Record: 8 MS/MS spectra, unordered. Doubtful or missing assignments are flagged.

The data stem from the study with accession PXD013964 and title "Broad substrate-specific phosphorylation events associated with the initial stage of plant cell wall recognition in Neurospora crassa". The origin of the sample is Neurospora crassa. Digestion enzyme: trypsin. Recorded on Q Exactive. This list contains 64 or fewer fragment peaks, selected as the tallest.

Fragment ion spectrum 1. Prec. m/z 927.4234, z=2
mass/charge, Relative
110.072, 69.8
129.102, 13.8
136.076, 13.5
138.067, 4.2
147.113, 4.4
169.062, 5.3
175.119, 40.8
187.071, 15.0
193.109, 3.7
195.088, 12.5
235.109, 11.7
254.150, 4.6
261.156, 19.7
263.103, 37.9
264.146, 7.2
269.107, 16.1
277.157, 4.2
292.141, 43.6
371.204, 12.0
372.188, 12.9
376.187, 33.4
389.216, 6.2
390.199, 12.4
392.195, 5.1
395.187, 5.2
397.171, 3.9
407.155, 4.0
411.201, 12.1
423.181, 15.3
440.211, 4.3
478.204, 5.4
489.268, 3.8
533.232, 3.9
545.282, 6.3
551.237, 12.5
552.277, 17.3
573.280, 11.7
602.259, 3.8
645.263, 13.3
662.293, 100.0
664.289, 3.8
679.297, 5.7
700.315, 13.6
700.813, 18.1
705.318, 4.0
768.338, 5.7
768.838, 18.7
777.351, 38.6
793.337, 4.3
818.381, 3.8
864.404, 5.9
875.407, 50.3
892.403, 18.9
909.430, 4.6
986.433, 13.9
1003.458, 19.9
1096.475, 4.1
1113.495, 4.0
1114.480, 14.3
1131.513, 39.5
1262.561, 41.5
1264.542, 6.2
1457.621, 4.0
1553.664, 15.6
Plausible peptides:
- EGIPGHMQQGGVPSGMDR selected as M+1	near certain
Bond coverage: 11 of 17
Fragment annotation:
H immonium: 110.072
b2-H2O: 169.062
y1: 175.119
b2: 187.071
int. GH: 195.088
int. GVP: 254.150
int. HM: 269.107
int. PGH: 292.141
int. PGHM: 423.181
y4: 478.204
int. PGHMQ: 551.237
b6-H2O: 573.280
y6-NH3: 645.263
y6: 662.293
int. PGHMQQ: 679.297
y13(2+): 700.315
y13(2+) isotope: 700.813
y15-H2O(2+): 768.338
y15-NH3(2+): 768.838
y15(2+): 777.351
y8: 818.381
y9: 875.407
y10-NH3: 986.433
y10: 1003.458
y11-H2O: 1113.495
y11-NH3: 1114.480
y11: 1131.513
y12: 1262.561

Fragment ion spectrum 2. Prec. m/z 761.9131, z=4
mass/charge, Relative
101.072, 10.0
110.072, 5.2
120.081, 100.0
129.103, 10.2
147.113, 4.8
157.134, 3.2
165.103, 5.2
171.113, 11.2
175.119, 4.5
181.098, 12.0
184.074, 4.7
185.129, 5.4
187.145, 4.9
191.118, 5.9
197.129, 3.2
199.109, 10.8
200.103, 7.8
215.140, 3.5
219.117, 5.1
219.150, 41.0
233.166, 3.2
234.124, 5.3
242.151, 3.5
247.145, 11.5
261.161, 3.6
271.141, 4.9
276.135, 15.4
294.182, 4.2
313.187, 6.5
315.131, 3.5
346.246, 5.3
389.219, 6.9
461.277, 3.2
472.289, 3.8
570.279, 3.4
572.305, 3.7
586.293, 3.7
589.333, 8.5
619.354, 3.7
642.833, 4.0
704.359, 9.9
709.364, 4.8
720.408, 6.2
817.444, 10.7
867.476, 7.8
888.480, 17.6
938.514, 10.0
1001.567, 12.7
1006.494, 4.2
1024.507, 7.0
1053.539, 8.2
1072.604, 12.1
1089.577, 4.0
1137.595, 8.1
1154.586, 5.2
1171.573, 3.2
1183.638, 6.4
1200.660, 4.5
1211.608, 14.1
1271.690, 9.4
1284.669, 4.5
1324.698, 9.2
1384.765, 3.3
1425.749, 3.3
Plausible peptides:
- VFGEQTVHSATLLFQLAQALALDQDAKK selected as M+2	very likely
Bond coverage: 12 of 27
Fragment annotation:
Q immonium: 101.072
H immonium: 110.072
F immonium: 120.081
y1-H2O: 129.103
y1: 147.113
int. LA-CO: 157.134
int. LA: 185.129
int. TL-CO: 187.145
int. TL-H2O: 197.129
int. AQ: 200.103
int. TL: 215.140
a2: 219.150
int. LF-CO: 233.166
int. QL: 242.151
b2: 247.145
int. LF: 261.161
int. AQA: 271.141
int. FQ: 276.135
int. QLA: 313.187
int. GEQ: 315.131
y3: 346.246
int. LFQ: 389.219
y4: 461.277
b11-H2O(2+): 570.279
y5-NH3: 572.305
y5: 589.333
y6: 704.359
y7: 817.444
y8: 888.480
y9: 1001.567
y10: 1072.604
y11-NH3: 1183.638
y11: 1200.660
y12: 1271.690

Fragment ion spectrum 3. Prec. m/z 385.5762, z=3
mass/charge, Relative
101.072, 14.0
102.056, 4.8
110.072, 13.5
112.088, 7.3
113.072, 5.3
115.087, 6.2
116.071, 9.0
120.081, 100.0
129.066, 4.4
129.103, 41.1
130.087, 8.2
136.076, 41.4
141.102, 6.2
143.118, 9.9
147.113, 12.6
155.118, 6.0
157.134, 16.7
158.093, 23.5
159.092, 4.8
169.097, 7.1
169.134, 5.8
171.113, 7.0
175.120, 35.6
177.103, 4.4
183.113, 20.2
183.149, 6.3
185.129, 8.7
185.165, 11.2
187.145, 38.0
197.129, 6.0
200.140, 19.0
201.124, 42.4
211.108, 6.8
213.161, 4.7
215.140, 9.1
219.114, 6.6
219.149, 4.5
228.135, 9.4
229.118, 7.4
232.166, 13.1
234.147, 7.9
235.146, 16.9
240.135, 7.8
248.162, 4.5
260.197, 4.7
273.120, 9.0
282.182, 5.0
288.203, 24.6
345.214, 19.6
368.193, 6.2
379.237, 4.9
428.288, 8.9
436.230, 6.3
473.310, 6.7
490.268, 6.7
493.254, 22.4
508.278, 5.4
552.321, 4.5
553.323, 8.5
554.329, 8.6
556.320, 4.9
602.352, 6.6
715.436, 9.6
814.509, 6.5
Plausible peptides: not identified

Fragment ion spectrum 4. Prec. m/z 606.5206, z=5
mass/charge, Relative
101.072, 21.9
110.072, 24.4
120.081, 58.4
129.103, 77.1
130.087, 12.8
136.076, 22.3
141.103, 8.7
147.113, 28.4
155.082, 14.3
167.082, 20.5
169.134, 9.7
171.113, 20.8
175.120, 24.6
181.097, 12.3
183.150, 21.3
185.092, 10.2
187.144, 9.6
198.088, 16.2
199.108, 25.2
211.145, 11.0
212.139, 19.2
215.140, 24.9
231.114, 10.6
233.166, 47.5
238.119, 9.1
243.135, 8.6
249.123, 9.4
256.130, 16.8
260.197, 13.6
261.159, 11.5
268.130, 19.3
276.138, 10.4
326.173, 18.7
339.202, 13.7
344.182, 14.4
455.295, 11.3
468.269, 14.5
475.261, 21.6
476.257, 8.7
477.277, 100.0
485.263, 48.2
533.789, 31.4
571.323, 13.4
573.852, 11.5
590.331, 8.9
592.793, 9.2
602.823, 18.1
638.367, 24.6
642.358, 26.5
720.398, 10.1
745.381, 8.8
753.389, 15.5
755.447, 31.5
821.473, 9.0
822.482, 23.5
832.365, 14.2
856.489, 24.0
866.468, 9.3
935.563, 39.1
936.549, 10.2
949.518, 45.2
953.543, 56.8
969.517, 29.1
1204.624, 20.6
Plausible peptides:
- KLGHSEFGLPIQSAAPSTPGTPVDSTFKR selected as M+3	very likely
- KLGHSEFGLPIQ[Deamidated]SAAPSTPGTPVDSTFKR selected as M+2	long shot
The extra dalton could be deamidation or an isotope peak.
Bond coverage: 9 of 28
Fragment annotation under the best match:
Q immonium: 101.072
H immonium: 110.072
F immonium: 120.081
b3-H2O(2+): 141.103
y1: 175.120
int. APS-H2O: 238.119
int. APS: 256.130
int. PIQ: 339.202
y8(2+): 475.261
b9-H2O(2+): 476.257
b9(2+): 485.263
b10(2+): 533.789
b11(2+): 590.331
y11(2+): 602.823
y5: 638.367
y14(2+): 745.381
y6: 753.389
y8: 949.518
b9: 969.517
y11: 1204.624

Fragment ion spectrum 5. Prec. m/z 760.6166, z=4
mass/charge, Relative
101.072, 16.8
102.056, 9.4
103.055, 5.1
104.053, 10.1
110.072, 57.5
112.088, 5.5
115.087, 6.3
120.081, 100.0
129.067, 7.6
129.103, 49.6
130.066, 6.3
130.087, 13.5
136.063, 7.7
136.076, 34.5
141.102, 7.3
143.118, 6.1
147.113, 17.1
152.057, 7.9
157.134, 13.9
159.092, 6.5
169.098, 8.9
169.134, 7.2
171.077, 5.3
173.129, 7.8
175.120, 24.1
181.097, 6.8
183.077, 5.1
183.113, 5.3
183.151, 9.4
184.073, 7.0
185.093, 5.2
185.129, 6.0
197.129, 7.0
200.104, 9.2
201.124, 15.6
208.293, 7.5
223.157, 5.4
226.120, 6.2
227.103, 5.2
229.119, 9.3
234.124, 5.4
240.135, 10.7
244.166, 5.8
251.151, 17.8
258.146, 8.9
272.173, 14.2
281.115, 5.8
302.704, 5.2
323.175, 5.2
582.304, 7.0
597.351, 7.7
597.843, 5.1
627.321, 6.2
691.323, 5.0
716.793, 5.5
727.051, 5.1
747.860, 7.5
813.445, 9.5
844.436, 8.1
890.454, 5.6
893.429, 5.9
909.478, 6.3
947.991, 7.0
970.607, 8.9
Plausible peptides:
- STAPRS[Phospho]PLRDGYLYQPPQHTVTSMQK selected as M+1	long shot
- S[Phospho]TAPRSPLRDGYLYQPPQHTVTSMQK selected as M+1	long shot
- ST[Phospho]APRSPLRDGYLYQPPQHTVTSMQK selected as M+1	long shot
The site of the modification is ambiguous.
Fragment annotation under the best match:
Q immonium: 101.072
M immonium: 104.053
H immonium: 110.072
R-NH3 immonium: 112.088
y1-H2O: 129.103
y1-NH3: 130.087
Y immonium: 136.076
y1: 147.113
b2-H2O: 171.077
y2-NH3: 258.146
int. QPP: 323.175
b6-H3PO4: 582.304
y11(2+): 627.321
b12(2+): 691.323
b13(2+): 747.860
b15-H3PO4(2+): 844.436
b15(2+): 893.429

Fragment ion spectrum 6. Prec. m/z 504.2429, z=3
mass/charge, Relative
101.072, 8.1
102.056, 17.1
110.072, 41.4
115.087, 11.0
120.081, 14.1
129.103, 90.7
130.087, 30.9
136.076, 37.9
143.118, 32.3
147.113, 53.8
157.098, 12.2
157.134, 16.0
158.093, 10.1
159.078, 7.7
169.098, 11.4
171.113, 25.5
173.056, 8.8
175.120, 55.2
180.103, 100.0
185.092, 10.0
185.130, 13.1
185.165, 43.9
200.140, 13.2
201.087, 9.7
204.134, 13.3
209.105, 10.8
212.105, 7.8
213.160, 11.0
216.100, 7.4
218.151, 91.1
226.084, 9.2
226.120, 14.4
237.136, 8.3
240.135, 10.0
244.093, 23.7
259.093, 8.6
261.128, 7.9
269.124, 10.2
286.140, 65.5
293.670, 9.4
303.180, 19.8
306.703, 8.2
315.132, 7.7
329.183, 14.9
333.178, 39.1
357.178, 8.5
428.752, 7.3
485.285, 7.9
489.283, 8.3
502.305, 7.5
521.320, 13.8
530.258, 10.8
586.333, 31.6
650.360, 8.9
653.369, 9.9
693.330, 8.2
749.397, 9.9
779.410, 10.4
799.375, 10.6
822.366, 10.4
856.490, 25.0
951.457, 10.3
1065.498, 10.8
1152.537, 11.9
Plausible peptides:
- LM[Oxidation]PSNGDEEFAKR selected as M+1	very likely
Bond coverage: 8 of 12
Fragment annotation:
E immonium: 102.056
F immonium: 120.081
y1-NH3: 158.093
y1: 175.120
b2: 261.128
y4: 521.320
y5: 650.360
y6: 779.410
y8: 951.457
y9: 1065.498
y10: 1152.537

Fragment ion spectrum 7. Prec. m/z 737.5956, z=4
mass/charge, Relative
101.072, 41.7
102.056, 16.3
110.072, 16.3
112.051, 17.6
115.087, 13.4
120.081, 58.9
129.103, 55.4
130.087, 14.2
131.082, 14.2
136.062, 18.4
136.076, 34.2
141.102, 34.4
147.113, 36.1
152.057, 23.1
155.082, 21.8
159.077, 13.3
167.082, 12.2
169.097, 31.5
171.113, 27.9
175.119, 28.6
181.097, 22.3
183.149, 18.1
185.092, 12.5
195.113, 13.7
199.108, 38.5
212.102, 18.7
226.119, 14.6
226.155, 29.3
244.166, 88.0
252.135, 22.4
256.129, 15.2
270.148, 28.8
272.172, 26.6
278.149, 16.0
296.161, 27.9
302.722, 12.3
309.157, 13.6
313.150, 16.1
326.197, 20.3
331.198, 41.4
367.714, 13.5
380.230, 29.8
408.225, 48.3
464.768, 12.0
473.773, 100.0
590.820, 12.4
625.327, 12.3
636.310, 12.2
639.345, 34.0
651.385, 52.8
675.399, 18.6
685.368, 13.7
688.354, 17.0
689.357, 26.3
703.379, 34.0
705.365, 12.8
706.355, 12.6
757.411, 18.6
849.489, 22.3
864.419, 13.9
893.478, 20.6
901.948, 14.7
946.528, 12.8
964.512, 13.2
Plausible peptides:
- APTPN[Deamidated]GENGKNQY[Phospho]TFDSVPPTPGPGVPK	long shot
- APTPNGEN[Deamidated]GKNQY[Phospho]TFDSVPPTPGPGVPK	long shot
- APTPNGENGKNQY[Phospho]TFDSVPPTPGPGVPK selected as M+1	long shot
- APT[Phospho]PNGENGKNQYTFDSVPPTPGPGVPK selected as M+1	long shot
Fragment annotation under the best match:
Q immonium: 101.072
E immonium: 102.056
F immonium: 120.081
y1-H2O: 129.103
y1-NH3: 130.087
Y immonium: 136.076
a2: 141.102
y1: 147.113
b2: 169.097
int. GPG: 212.102
y2-H2O: 226.155
y2: 244.166
b3-H2O: 252.135
int. TPG: 256.129
b3: 270.148
int. PTP-H2O: 278.149
int. PTP: 296.161
int. PGPG: 309.157
y7(2+): 326.197
y8-H2O(2+): 367.714
int. PGPGV: 408.225
y10-H2O(2+): 464.768
y10(2+): 473.773
y7: 651.385
y14-NH3(2+): 689.357
y9: 849.489
y10: 946.528

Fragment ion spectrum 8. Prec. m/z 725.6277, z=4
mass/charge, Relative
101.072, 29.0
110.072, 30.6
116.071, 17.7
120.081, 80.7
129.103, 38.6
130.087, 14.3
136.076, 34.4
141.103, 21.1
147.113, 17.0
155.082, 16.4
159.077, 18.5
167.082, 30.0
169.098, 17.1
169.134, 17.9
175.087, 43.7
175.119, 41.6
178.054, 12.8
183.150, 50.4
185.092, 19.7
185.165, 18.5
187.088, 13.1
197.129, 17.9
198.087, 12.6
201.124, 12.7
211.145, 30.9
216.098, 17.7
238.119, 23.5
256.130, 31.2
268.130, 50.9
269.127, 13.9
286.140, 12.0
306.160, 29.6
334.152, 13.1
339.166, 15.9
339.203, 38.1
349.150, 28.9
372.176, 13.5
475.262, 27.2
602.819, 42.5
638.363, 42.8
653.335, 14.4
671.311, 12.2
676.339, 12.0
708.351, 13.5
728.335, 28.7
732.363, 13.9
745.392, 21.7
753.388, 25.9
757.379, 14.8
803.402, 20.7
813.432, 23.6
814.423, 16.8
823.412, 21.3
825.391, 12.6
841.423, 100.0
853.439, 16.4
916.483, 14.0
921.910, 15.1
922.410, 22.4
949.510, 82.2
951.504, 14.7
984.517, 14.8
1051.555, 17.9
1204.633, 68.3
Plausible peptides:
- LGHSEFGLPIQSAAPSTPGTPVDSTFKR selected as M+2	very likely
Bond coverage: 10 of 27
Fragment annotation:
Q immonium: 101.072
H immonium: 110.072
F immonium: 120.081
y1: 175.119
int. APS-H2O: 238.119
int. APS: 256.130
int. PST-H2O: 268.130
int. PST: 286.140
int. PIQ: 339.203
y8(2+): 475.262
y11(2+): 602.819
y5: 638.363
b6: 671.311
b7: 728.335
y14(2+): 745.392
y6: 753.388
b8-H2O: 823.412
b8: 841.423
y8: 949.510
b10: 1051.555
y11: 1204.633